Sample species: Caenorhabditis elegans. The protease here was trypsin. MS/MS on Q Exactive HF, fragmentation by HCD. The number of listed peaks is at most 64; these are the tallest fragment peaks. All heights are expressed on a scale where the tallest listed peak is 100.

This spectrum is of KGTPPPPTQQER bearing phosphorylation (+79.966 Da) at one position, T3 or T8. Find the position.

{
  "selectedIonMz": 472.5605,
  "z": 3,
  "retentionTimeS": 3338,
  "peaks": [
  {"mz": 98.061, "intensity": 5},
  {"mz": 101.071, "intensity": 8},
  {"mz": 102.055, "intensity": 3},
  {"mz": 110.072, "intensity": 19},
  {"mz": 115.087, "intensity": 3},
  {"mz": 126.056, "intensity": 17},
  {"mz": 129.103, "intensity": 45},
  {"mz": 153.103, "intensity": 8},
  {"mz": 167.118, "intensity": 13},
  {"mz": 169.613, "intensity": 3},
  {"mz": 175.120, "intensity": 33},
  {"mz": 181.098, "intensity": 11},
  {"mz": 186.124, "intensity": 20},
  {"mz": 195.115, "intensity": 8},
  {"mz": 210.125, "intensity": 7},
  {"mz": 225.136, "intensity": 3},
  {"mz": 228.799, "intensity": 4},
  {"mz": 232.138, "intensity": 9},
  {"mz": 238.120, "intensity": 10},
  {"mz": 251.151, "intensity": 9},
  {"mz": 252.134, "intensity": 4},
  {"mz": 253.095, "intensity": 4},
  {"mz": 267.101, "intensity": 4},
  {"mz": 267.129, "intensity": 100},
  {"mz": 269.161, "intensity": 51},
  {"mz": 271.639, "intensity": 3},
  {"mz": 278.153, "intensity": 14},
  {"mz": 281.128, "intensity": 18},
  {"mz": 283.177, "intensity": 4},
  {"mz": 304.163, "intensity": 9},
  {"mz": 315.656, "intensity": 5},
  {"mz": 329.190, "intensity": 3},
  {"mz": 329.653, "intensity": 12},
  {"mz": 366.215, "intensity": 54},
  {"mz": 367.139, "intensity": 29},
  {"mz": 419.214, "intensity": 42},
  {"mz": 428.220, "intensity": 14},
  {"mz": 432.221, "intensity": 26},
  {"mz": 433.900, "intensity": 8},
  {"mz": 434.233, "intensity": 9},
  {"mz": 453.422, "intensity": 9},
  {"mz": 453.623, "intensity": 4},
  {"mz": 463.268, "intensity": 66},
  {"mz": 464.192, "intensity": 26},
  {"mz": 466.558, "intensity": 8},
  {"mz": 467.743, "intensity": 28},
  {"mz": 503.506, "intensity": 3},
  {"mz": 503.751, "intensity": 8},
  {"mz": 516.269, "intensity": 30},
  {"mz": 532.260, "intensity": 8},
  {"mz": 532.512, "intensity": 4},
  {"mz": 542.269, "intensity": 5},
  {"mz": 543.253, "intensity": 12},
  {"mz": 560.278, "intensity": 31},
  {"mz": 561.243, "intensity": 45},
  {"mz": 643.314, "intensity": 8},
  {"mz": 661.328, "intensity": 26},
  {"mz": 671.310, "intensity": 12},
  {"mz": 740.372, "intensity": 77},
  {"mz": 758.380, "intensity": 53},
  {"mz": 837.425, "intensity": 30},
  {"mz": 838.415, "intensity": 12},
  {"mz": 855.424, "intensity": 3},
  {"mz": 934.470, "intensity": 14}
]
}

The answer is T3, corresponding to KGT(+79.97)PPPPTQQER. A fit to b3 at 367.139, b5 at 561.243 and y6 at 758.380 is obtained with T3 and not with T8.

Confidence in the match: 99%
Labelled peaks: imm Q 101.071 | imm E 102.055 | int PP-CO 167.118 | y1 175.120 | b2 186.124 | int PP 195.115 | b5-H3PO4++ 232.138 | b3-H3PO4 269.161 | y4-H2O++ 271.639 | b5++ 281.128 | y2 304.163 | b7-H3PO4++ 329.190 | b6++ 329.653 | b4-H3PO4 366.215 | b3 367.139 | y7-H2O++ 419.214 | y7++ 428.220 | y3 432.221 | b5-H3PO4 463.268 | b4 464.192 | precursor-H2O+++ 466.558 | y8-H2O++ 467.743 | y9-H2O++ 516.269 | y4-H2O 542.269 | y4-NH3 543.253 | y4 560.278 | b5 561.243 | y5-H2O 643.314 | y5 661.328 | y6-H2O 740.372 | y6 758.380 | y7-H2O 837.425 | y7-NH3 838.415 | y7 855.424 | y8-H2O 934.470